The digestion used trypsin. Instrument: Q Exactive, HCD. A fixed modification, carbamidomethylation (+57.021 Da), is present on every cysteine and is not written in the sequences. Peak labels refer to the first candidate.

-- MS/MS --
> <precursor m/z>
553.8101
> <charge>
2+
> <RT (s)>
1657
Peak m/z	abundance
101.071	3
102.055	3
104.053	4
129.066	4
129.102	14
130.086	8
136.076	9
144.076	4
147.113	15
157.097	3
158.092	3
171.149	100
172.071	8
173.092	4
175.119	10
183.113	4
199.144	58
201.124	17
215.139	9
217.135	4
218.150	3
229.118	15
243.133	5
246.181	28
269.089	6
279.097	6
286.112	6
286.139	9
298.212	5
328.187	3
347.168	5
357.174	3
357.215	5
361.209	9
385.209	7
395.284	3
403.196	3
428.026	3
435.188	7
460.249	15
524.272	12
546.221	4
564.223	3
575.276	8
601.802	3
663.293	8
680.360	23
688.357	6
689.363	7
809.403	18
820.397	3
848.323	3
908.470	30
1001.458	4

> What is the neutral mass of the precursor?
Take the m/z, subtract 1.00728, multiply what remains by 2, and you get 1105.606 Da.

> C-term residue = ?
Residue: lysine (K).

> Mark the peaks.
* 147.113 = y1 +K
* 246.181 = y2 +V
* 361.209 = y3 +D
* 524.272 = y4 +Y
* 680.360 = y6 +GV
* 809.403 = y7 +E
* 908.470 = y8 +V
* 199.144 = b2 +VV
* 298.212 = b3 +V
* 129.102 = y1-H2O
* 130.086 = y1-NH3
* 171.149 = a2
* 157.097 = internal-GV
* 201.124 = internal-VE-CO
* 229.118 = internal-VE
* 279.097 = internal-YD
* 286.139 = internal-VEG
* 328.187 = internal-VVE
* 385.209 = internal-VVEG
* 435.188 = internal-GVYD
* 102.055 = imm. E
* 136.076 = imm. Y

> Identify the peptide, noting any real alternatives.
VVVEGVYDVK 0.99
Apparently also in the isolation window: NGNMLDIGDR, charge 2, m/z 552.76; its peaks: b2 172.071, y1 175.119, b3 286.112, y3 347.168, y4 460.249, y5 575.276, y6 688.357